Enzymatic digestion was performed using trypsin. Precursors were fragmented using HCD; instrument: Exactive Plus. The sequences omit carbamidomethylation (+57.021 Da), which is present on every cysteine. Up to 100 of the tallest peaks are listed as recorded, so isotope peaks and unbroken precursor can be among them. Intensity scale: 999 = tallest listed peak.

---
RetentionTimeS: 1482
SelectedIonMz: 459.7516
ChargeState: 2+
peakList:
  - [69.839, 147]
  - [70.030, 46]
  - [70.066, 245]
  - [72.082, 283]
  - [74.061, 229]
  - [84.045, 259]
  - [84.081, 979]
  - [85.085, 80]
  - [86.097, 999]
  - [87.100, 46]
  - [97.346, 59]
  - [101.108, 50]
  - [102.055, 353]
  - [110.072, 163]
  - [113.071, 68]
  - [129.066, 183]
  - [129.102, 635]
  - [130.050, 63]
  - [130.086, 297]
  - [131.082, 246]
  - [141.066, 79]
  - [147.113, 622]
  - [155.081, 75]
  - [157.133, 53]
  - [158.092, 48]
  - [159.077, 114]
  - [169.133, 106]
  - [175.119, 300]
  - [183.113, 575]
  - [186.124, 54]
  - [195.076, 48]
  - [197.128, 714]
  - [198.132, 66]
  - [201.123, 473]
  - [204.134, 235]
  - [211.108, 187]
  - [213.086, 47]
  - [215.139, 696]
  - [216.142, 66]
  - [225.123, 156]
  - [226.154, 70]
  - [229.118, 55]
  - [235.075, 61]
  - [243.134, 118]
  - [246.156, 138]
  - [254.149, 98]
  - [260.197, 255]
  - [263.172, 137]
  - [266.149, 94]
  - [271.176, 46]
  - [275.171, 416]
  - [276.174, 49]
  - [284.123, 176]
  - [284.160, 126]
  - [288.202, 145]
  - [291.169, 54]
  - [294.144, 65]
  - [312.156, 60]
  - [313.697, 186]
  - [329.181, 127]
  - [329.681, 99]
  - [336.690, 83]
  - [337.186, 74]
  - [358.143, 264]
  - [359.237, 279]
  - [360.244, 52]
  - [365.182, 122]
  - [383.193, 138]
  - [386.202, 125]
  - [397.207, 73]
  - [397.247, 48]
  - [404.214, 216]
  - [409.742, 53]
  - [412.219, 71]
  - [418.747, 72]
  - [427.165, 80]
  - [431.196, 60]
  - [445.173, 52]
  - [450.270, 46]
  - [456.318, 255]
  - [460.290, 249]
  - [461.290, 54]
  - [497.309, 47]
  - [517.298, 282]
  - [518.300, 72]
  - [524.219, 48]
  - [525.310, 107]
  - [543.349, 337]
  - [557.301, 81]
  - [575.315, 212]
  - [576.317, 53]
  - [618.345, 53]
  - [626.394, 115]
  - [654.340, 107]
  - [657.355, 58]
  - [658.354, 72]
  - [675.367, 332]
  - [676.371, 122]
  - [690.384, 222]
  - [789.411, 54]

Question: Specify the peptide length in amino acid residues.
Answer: Number of residues: 8.

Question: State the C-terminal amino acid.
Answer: K = lysine.

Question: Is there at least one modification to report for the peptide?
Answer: Modified: yes (oxidation on M3).

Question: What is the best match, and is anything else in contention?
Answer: EVM[+15.9949]SPVIK, strong, 90% / EIGTLEAGK selected as M+1, very weak, 5%

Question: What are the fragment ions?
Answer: [(70.066, "imm(P)"), (72.082, "imm(V)"), (84.045, "imm(E-H2O)"), (84.081, "imm(K-NH3)"), (85.085, "imm(K-NH3) iso1"), (86.097, "imm(L/I)"), (87.100, "imm(L/I) iso1"), (101.108, "imm(K)"), (102.055, "a1"), (129.102, "y1-H2O"), (130.086, "y1-NH3"), (147.113, "y1"), (201.123, "a2"), (211.108, "b2-H2O"), (229.118, "b2"), (260.197, "y2"), (263.172, "y5-H2O 2+"), (266.149, "internal-SPV-H2O"), (284.160, "internal-SPV"), (312.156, "b3-CH4SO"), (336.690, "y6-H2O 2+"), (337.186, "y6-NH3 2+"), (358.143, "b3-H2O"), (397.247, "internal-SPVI"), (431.196, "internal-VM[+15.9949]SP"), (445.173, "b4-H2O"), (456.318, "y4"), (543.349, "y5"), (690.384, "y6")]